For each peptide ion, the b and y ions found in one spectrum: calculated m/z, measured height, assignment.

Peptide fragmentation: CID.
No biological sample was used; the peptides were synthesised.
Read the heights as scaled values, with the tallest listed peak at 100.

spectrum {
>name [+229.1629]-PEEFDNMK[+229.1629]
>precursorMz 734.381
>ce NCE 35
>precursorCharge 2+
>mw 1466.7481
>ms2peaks
621.359;100 = y3
847.404;100 = b5
585.308;30 = b3
883.455;26 = y5
456.266;21 = b2
1012.497;21 = y6
376.276;16 = y1
507.316;11 = y2
961.446;11 = b6
1092.487;11 = b7
1141.540;4 = y7
}

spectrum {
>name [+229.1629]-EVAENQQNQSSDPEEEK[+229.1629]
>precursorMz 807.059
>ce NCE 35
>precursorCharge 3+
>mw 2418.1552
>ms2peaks
860.456;100 = y5
430.732;53 = y5^2
772.404;53 = b5
975.483;41 = y6
1028.521;35 = b7
696.328;29 = y10^2
1062.515;29 = y7
505.318;27 = y2
658.361;27 = b4
900.462;27 = b6
1149.547;27 = y8
634.361;24 = y3
763.404;24 = y4
1559.714;20 = b12
376.276;18 = y1
529.318;16 = b3
575.277;14 = y8^2
760.357;14 = y11^2
1142.564;14 = b8
458.281;12 = b2
639.307;12 = y9^2
488.245;10 = y6^2
1270.623;10 = b9
531.761;8 = y7^2
881.408;8 = y13^2
1444.687;6 = b11
359.213;4 = b1
824.387;4 = y12^2
945.929;4 = y14^2
981.448;4 = y15^2
1030.982;4 = y16^2
1357.655;4 = b10
1391.649;4 = y10
1277.606;2 = y9
}

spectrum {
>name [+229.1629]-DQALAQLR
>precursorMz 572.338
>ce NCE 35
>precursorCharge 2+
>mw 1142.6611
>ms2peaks
799.478;100 = y7
657.377;98 = b4
856.473;95 = b6
345.197;69 = b1
728.414;66 = b5
544.293;61 = b3
969.557;39 = b7
671.420;30 = y6
473.256;27 = b2
487.299;20 = y4
600.383;18 = y5
175.119;15 = y1
416.262;6 = y3
288.203;5 = y2
}

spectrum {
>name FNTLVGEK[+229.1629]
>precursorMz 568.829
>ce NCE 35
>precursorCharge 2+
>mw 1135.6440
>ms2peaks
562.340;100 = y3
661.408;63 = y4
376.276;28 = y1
505.318;22 = y2
476.250;16 = b4
774.492;13 = y5
363.166;10 = b3
761.383;10 = b7
875.540;10 = y6
438.274;9 = y6^2
262.119;8 = b2
575.319;5 = b5
632.340;5 = b6
387.750;2 = y5^2
495.295;2 = y7^2
331.208;1 = y4^2
}

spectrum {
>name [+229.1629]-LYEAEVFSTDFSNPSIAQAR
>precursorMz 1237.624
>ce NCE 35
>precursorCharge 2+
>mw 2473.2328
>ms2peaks
1090.564;100 = y10
835.440;94 = b5
934.508;92 = b6
1540.739;85 = y14
1384.683;70 = b10
1081.577;54 = b7
1393.671;54 = y13
742.421;50 = y7
635.360;44 = b3
1205.591;42 = y11
1639.807;38 = y15
706.397;32 = b4
1732.827;30 = b13
943.496;27 = y9
1839.887;27 = y17
1306.639;26 = y12
1168.609;19 = b8
506.318;18 = b2
856.464;18 = y8
1768.850;15 = y16
1531.752;13 = b11
1618.784;12 = b12
445.252;10 = y4
1968.930;10 = y18
558.336;4 = y5
645.368;4 = y6
1269.656;4 = b9
374.215;3 = y3
920.447;3 = y17^2
343.254;2 = b1
1829.880;2 = b14
1916.911;2 = b15
}

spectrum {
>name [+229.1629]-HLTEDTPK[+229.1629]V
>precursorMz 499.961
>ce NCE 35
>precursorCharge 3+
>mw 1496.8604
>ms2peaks
572.397;100 = y3
463.743;91 = b6^2
286.702;58 = y3^2
413.219;53 = b5^2
926.478;18 = b6
475.344;15 = y2
355.705;9 = b4^2
581.361;9 = b3
673.445;9 = y4
710.403;9 = b4
337.226;8 = y4^2
480.313;7 = b2
825.430;6 = b5
291.184;5 = b3^2
367.229;5 = b1
788.472;5 = y5
459.261;4 = y6^2
512.269;4 = b7^2
566.327;2 = y8^2
509.785;1 = y7^2
690.898;1 = b8^2
}

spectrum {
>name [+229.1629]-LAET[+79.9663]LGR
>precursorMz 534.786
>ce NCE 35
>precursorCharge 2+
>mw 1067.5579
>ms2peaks
345.224;100 = y3
526.238;38 = y4
543.334;28 = b3
894.453;18 = b6
232.140;17 = y2
175.119;15 = y1
724.348;13 = b4
343.254;12 = b1
414.291;10 = b2
726.318;9 = y6
328.144;4 = y5^2
655.281;4 = y5
837.432;3 = b5
}

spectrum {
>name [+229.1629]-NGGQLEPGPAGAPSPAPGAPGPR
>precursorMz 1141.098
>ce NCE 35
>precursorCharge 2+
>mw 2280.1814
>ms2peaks
1453.755;100 = y17
828.441;68 = b6
1003.532;33 = y11
586.315;20 = b4
699.399;18 = b5
1278.664;14 = b12
651.357;11 = y7
819.447;10 = y9
1299.680;9 = y15
1582.797;8 = y18
1356.702;6 = y16
1630.839;6 = b16
982.516;5 = b8
1074.569;5 = y12
1207.627;5 = b11
458.256;4 = b3
1695.881;4 = y19
426.246;3 = y4
925.494;3 = b7
1131.591;3 = y13
1462.749;3 = b14
1855.950;3 = b19
727.381;2 = y17^2
906.479;2 = y10
1150.605;2 = b10
1937.983;2 = y22
344.213;1 = b1
401.235;1 = b2
1202.628;1 = y14
}

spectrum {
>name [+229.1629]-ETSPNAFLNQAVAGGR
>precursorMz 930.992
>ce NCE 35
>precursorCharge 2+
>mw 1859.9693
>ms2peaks
1314.691;100 = y13
1502.771;56 = y15
547.292;40 = b3
1401.723;35 = y14
1402.716;34 = b11
829.425;30 = b6
976.494;30 = b7
1032.558;29 = y10
359.213;27 = b1
460.260;27 = b2
885.490;26 = y9
1089.578;24 = b8
772.406;23 = y8
758.388;21 = b5
1501.785;18 = b12
658.363;16 = y7
1103.596;16 = y11
1203.621;14 = b9
360.199;13 = y4
1331.679;11 = b10
530.305;10 = y6
1217.639;9 = y12
1686.865;9 = b15
459.267;8 = y5
1572.822;7 = b13
289.162;3 = y3
644.345;2 = b4
1629.843;2 = b14
443.249;1 = y9^2
751.889;1 = y15^2
}

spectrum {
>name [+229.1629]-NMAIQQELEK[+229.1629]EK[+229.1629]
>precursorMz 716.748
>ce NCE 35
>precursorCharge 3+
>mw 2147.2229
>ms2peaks
552.855;100 = y5^2
431.792;80 = y3^2
837.496;66 = y10^2
659.375;57 = b4
903.016;57 = y11^2
376.276;53 = y1
546.291;53 = b3
886.984;51 = b11^2
822.463;50 = b10^2
801.977;42 = y9^2
787.433;35 = b5
505.318;34 = y2
1044.535;34 = b7
681.406;31 = y7^2
344.213;27 = b1
475.254;27 = b2
1286.661;26 = b9
862.576;24 = y3
617.376;21 = y6^2
991.619;20 = y4
496.313;17 = y4^2
745.435;17 = y8^2
1104.703;14 = y5
915.492;10 = b6
1157.619;9 = b8
1233.745;7 = y6
1489.863;5 = y8
1361.804;2 = y7
}

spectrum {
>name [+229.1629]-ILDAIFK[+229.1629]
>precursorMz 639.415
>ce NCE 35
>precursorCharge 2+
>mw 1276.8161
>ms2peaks
571.365;100 = b3
707.465;88 = y4
523.344;38 = y2
935.576;38 = y6
343.254;28 = b1
822.492;26 = y5
755.486;23 = b5
376.276;19 = y1
642.402;17 = b4
456.338;16 = b2
902.555;9 = b6
}